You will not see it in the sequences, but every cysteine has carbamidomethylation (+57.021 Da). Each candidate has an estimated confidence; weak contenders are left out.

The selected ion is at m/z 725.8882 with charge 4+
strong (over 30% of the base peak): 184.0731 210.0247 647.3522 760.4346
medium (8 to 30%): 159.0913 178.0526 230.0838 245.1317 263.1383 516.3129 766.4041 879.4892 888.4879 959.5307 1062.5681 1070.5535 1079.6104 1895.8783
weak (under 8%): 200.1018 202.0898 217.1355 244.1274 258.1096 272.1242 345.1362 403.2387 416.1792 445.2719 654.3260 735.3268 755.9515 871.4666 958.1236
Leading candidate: LKTLEDPWSIMLVASEQAQLMANLAK, probable
PTMs: none
Chemical formula: C129H214N32O39S2
Monoisotopic mass: 2899.5187 Da
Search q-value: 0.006
Measured neutral mass: 2899.524 Da
Fragment annotation: y4 445.2719 | y5 516.3129 | y6 647.3522 | y7 760.4346 | y8 888.4879 | y9 959.5307 | b9 1070.5535 | y8-NH3 871.4666 | internal-SEQ 345.1362 | internal-ASEQ 416.1792 | Imm-W 159.0913

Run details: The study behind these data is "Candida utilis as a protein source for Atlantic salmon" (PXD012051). The sample was taken from Salmo salar. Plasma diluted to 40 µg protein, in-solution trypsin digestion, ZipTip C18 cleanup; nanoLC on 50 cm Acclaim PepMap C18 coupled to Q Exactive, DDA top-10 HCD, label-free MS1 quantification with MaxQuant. Conditions of this sample: material: blood plasma. The proteins had been digested by trypsin. Acquisition was done on Q Exactive.